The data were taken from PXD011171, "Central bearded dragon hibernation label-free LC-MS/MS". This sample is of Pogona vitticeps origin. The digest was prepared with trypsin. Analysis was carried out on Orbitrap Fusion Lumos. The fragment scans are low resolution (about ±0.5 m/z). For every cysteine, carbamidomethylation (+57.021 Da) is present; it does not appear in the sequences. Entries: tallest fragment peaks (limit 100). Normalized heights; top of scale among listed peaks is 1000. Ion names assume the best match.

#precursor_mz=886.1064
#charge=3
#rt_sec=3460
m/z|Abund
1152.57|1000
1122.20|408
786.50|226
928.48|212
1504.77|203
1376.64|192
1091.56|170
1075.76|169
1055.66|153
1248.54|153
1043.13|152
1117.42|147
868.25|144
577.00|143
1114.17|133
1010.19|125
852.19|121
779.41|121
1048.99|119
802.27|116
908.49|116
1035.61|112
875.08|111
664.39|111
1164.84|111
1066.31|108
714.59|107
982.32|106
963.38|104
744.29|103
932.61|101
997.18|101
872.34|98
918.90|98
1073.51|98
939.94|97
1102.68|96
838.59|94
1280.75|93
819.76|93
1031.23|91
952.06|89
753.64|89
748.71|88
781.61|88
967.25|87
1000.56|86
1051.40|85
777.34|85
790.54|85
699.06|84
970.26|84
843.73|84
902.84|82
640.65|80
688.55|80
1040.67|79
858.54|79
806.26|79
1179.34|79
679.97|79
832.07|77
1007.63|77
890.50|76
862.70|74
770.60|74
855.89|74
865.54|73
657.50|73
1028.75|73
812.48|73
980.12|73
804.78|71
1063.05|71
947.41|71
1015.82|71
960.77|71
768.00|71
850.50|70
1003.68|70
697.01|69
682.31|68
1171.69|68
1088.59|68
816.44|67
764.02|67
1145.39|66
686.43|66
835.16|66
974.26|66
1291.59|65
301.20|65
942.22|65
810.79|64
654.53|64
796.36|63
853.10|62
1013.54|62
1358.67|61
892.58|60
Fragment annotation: 664.39 (y(6)) | 779.41 (y(7)) | 908.49 (y(8)) | 1055.66 (y(9)) | 1152.57 (y(10)) | 577.00 (y(10)++) | 1280.75 (y(11)) | 770.60 (y(13)++) | 1043.13 (y(18)++) | 1122.20 (y(20)++) | 748.71 (y(20)+++) | 843.73 (y(23)+++) | 301.20 (b(4)) | 1117.42 (b(12)) | 1248.54 (b(13)) | 1376.64 (b(14)) | 1504.77 (b(15)) | 875.08 (b(17)++) | 939.94 (b(18)++) | 997.18 (b(19)++) | 890.50 (y(8)-H2O) | 1358.67 (b(14)-H2O)
First choice: AGGDLGTFGRGQMQKPFEDASFALR [very strong]
PTMs: none | Precursor error: +4.1 ppm | Share of listed intensity explained: 35% | Protein match: Peptidyl-prolyl cis-trans isomerase (PIN1, A0A6J0SEX4) | Position in protein: 114-138 | Residues the ladder does not order: A1-G2, G3-D4, G6-T7, F8-Q12, A20-R25